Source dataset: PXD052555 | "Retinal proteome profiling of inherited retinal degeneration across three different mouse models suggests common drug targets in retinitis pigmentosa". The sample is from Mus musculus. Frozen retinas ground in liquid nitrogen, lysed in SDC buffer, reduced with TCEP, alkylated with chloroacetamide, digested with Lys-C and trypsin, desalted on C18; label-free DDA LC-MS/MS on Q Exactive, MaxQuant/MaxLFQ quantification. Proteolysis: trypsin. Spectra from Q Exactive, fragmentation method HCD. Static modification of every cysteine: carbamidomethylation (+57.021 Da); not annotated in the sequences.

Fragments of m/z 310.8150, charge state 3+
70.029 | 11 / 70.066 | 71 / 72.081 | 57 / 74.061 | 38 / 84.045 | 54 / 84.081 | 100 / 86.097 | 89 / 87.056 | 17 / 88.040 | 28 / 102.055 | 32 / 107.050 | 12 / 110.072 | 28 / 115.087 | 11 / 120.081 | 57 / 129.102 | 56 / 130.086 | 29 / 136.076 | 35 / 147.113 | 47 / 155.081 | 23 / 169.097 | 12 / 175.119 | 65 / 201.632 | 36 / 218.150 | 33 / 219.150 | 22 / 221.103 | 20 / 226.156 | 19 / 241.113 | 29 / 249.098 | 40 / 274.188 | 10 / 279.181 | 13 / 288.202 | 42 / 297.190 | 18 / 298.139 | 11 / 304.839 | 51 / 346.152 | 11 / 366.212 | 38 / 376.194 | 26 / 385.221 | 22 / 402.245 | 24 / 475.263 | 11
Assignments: 147.113 [y1 +K], 74.061 [y1^2+], 218.150 [y2 +A], 129.102 [y1-H2O], 130.086 [y1-NH3], 249.098 [b2-H2O], 346.152 [b3-H2O], 102.055 [a1], 70.066 [immonium P], 84.045 [immonium E-H2O], 84.081 [immonium K-NH3], 88.040 [immonium D], 110.072 [immonium H], 136.076 [immonium Y]
Best hit: EHPYDAAK (0.80)